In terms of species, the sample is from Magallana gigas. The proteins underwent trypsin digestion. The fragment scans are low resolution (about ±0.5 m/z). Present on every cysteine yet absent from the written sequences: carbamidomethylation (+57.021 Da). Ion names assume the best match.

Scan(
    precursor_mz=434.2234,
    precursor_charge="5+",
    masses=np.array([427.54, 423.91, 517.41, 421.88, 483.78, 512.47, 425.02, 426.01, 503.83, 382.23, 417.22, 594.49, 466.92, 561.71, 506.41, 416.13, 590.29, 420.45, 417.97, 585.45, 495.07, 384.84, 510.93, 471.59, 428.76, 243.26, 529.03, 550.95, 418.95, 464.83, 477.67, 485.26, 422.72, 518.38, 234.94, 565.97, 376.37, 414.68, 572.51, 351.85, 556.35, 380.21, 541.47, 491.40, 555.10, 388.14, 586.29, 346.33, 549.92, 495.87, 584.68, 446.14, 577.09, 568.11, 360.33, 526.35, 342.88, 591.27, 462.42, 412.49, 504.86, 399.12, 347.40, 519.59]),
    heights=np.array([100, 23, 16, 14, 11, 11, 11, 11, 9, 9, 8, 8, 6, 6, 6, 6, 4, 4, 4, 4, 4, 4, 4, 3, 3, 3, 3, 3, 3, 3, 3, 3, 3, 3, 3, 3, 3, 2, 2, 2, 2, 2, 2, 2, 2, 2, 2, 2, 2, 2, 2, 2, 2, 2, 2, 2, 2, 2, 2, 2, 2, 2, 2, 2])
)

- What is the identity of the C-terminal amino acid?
  Lysine, written K.

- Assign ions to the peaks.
  483.78,y14³⁺
485.26,b4
503.83,b9²⁺
517.41,y10²⁺

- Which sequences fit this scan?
  1. KKLDFSGDDQTVHVAGGQHK (99%)